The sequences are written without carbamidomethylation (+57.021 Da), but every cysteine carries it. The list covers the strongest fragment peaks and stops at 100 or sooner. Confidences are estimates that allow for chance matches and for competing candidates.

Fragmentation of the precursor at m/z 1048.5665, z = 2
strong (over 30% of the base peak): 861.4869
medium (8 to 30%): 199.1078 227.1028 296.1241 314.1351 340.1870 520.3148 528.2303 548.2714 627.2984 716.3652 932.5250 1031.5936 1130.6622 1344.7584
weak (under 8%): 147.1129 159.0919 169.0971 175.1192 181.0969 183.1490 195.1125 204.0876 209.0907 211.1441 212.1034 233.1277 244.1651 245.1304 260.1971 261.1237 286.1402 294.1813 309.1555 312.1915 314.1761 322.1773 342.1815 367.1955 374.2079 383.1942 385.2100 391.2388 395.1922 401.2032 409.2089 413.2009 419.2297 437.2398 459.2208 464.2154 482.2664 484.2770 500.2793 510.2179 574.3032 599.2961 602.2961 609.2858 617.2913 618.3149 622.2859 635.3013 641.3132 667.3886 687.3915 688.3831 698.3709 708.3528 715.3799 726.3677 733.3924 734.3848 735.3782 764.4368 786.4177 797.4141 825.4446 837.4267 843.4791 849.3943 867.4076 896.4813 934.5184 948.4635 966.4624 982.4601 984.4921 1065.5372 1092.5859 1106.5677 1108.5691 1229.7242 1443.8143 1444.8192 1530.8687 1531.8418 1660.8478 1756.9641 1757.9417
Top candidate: EPLPESVDVVVAPPFPYLK (high, 99%)
Modifications: none
Monoisotopic mass: 2095.1241 Da
Share of listed intensity explained: 73%
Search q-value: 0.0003
Stretches of unproven order: E1-P2, P16-Y17
Peak labels:
- 147.1129: y(1)
- 169.0971: int. AP
- 183.1490: int. PL-28
- 195.1125: int. PP
- 199.1078: a(2)
- 209.0907: b(2)-18
- 211.1441: int. PL
- 227.1028: b(2)
- 233.1277: int. PY-28
- 245.1304: int. PF
- 260.1971: y(2)
- 261.1237: int. PY
- 296.1241: int. PES-18
- 312.1915: a(3)
- 314.1351: int. PES
- 322.1773: b(3)-18
- 340.1870: b(3)
- 342.1815: int. PPF
- 374.2079: int. PYL
- 401.2032: int. SVDV
- 413.2009: int. PESV
- 419.2297: b(4)-18
- 437.2398: b(4)
- 520.3148: y(4)
- 528.2303: int. PESVD
- 548.2714: b(5)-18
- 602.2961: int. PPFPY
- 627.2984: int. PESVDV
- 635.3013: b(6)-18
- 667.3886: y(5)
- 715.3799: int. PPFPYL
- 764.4368: y(6)
- 849.3943: b(8)-18
- 861.4869: y(7)
- 867.4076: b(8)
- 932.5250: y(8)
- 948.4635: b(9)-18
- 1031.5936: y(9)
- 1065.5372: b(10)
- 1130.6622: y(10)
- 1229.7242: y(11)
- 1344.7584: y(12)
- 1443.8143: y(13)
- 1444.8192: y(13) isotope
- 1530.8687: y(14)
- 1756.9641: y(16)

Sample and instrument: Origin (species): Trichuris suis. The enzyme used for digestion was trypsin. Instrument of acquisition: Q Exactive.